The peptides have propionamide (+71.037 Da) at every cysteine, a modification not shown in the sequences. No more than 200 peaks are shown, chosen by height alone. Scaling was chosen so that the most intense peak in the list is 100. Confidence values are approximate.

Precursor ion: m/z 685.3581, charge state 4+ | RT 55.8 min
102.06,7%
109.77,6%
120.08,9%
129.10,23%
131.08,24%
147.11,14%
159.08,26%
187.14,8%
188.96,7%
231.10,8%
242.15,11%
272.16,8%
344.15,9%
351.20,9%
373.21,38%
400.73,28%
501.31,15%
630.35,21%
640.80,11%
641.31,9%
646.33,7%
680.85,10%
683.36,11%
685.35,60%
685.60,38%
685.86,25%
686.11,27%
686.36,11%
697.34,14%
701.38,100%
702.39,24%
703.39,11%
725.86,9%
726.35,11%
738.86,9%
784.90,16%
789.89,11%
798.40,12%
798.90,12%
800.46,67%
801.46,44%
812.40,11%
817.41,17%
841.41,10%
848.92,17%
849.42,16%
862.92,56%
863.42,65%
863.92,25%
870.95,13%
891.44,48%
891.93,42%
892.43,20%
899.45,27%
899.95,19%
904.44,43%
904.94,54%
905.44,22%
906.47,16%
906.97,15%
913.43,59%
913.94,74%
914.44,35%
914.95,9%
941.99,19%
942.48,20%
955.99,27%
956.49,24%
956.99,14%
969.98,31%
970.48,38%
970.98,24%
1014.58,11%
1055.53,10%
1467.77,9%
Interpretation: SALQNAASIAAMILTTETLVAEKPEK with a calcium ion in place of two protons (+37.947 Da) (unlocalised) (confidence 40%) or none of these (confidence 60%)
Neutral mass: 2737.403 Da
Assigned peaks: y1 at 147.11, y3 at 373.21, y4 at 501.31, y5 at 630.35, y6 at 701.38, y6^2+ at 351.20, y7 at 800.46, y7^2+ at 400.73, y9 at 1014.58, y15^2+ at 870.95, y16^2+ at 906.47, y17^2+ at 941.99, b2 at 159.08, b3 at 272.16, y1-H2O at 129.10, y4-H2O^2+ at 242.15, b8-NH3 at 726.35, a2 at 131.08, precursor-H2O^4+ at 680.85, immonium E at 102.06, y6 iso1 at 702.39, y6 iso2 at 703.39, y7 iso1 at 801.46, y16^2+ iso1 at 906.97

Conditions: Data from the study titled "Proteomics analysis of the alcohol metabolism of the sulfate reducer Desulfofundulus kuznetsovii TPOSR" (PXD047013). Source organism: Desulfofundulus sp. TPOSR. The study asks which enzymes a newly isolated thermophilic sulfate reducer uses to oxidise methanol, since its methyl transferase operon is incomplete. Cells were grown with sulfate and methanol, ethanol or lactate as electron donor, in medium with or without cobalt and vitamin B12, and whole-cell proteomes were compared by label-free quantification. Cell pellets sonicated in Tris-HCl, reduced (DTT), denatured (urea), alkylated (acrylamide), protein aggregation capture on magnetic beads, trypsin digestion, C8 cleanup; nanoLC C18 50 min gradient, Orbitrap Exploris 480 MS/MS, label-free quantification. The digesting enzyme was trypsin. Instrument used: Orbitrap Exploris 480. Fragmentation used: HCD.